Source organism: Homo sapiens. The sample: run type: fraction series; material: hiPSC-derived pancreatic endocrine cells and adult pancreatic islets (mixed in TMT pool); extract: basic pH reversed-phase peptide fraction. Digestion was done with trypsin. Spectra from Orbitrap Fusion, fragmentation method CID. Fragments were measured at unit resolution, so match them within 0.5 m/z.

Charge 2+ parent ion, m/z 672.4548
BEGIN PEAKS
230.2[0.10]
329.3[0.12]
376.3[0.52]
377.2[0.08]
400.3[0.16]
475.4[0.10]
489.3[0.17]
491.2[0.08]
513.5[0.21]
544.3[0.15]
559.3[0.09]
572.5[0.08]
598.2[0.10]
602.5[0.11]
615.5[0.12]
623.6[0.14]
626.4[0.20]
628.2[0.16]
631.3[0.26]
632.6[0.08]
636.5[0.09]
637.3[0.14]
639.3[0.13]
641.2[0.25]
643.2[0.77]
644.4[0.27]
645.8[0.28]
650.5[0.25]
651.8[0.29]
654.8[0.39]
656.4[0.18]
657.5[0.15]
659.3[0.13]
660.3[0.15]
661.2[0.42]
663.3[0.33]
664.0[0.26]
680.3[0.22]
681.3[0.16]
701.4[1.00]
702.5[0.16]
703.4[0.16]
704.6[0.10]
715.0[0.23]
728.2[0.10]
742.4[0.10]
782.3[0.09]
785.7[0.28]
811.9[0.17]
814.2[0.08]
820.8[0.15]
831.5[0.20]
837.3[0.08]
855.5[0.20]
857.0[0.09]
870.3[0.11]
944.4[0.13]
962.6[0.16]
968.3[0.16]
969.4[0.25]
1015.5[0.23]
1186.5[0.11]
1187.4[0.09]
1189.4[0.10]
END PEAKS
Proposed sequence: [+229.1629]-VALQTLLK[+229.1629]
Reliability: very high, 99%
Modified residues: a TMT 6/10/11-plex tag on the N-terminus and a TMT 6/10/11-plex tag on K8
Monoisotopic mass: 1342.8954 Da
Error: -0.2 ppm
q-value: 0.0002
Order taken from the database: none
Peak labels:
m/z 329.3: b1
m/z 376.3: y1
m/z 377.2: y1 isotope
m/z 400.3: b2
m/z 489.3: y2
m/z 513.5: b3
m/z 602.5: y3
m/z 663.3: parent-H2O 2+
m/z 703.4: y4
m/z 742.4: b5
m/z 831.5: y5
m/z 855.5: b6
m/z 1015.5: y7